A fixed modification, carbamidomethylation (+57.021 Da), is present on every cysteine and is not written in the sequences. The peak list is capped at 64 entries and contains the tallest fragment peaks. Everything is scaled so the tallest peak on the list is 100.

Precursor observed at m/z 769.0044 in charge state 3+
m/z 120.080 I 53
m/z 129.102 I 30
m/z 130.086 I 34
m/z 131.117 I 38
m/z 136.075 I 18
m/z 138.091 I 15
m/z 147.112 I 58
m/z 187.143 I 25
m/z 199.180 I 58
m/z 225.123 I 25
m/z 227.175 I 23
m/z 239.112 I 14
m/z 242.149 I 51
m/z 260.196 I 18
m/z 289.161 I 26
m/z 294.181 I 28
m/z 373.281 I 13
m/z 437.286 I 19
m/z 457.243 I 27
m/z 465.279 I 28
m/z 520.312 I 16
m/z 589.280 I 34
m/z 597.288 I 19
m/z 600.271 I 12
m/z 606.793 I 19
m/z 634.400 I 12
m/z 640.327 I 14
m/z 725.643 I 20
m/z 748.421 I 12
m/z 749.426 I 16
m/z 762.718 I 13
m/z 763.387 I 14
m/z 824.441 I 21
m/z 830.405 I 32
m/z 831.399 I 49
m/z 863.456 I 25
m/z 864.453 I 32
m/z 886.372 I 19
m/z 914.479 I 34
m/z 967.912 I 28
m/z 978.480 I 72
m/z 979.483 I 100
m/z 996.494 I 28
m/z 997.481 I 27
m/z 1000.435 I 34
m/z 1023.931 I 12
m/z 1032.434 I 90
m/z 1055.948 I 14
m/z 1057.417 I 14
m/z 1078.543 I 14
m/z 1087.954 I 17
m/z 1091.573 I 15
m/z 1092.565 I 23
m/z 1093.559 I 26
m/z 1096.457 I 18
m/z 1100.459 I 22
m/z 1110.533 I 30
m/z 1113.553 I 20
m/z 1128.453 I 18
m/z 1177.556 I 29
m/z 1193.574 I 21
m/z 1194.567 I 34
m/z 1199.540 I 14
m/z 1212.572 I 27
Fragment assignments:
Imm-F	120.08
y1-H2O	129.10
y1-NH3	130.09
Imm-Y	136.08
y1	147.11
b2-NH3	225.12
b2	242.15
y2	294.18
y3	457.24
y9++	589.28
y16++	967.91
y17-CH4SO++	1000.44
y17++	1032.43
b9	1057.42
y18-NH3++	1087.95
y18++	1096.46
a10	1100.46
y9-CH4SO	1113.55
b10	1128.45
y9	1177.56
Ranked matches: {"IQEYDTNNGAPFDM[Oxidation]TIYFK plus a sodium ion in place of a proton (+21.982 Da), site not determined": "90%"}
From protein: Uncharacterized protein (NVIE_027290, A0A060HPE4); Position in protein: 145-163; Observed mass: 2303.991 Da

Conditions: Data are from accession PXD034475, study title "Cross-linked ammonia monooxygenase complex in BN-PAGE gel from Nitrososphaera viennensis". The specimen is from Nitrososphaera viennensis EN76. The study investigates the subunit composition and structure of the archaeal ammonia monooxygenase (AMO) complex. This dataset holds the in-gel DSSO cross-linking of the AMO band cut from a blue-native PAGE gel of Nitrososphaera viennensis membrane extracts, one sample measured with and without FAIMS at several compensation voltages. Experimental condition: strain: EN76; material: membrane protein complex (ammonia monooxygenase band); treatment: DSSO cross-linking; medium: freshwater medium with ammonium chloride and pyruvate, continuous culture; extract: DDM membrane extract, BN-PAGE band 7. The protein sample was treated with trypsin for digestion. Fragmentation by HCD; spectra measured on Q Exactive HF.